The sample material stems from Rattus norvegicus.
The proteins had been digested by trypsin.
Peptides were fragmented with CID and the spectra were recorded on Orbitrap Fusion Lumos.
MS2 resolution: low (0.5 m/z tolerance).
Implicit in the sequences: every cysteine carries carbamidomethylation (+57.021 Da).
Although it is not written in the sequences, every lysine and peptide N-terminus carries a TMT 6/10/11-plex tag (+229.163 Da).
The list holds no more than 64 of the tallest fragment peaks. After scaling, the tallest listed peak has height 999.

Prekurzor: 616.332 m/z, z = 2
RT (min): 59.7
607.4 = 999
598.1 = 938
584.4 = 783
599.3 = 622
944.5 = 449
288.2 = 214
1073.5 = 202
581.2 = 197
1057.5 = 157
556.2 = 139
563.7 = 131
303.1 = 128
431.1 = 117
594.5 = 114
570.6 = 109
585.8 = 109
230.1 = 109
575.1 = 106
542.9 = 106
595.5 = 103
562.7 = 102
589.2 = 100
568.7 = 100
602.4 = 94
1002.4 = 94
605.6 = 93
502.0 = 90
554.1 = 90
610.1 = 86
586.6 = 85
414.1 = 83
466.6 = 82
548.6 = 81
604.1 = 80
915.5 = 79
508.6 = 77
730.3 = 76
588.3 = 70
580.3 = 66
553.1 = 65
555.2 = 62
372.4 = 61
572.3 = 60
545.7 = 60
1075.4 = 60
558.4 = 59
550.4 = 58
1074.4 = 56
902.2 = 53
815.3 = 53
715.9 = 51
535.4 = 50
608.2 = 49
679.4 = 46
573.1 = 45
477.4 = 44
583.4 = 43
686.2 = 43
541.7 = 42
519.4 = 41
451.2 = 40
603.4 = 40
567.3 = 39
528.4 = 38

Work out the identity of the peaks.
* 288.2 = y2 +LR
* 602.4 = y5 +NAE
* 915.5 = y8 +NAQ
* 815.3 = b6
* 944.5 = b7 +E
* 1057.5 = b8 +L
* 607.4 = precursor-H2O 2+
* 603.4 = y5 iso1

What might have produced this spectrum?
SNAQNAELR, 0.99

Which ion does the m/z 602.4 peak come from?
The identity of the m/z 602.4 peak is y5: the last 5 residues (NAELR), charge 1+.

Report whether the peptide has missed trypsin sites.
Missed sites: 0.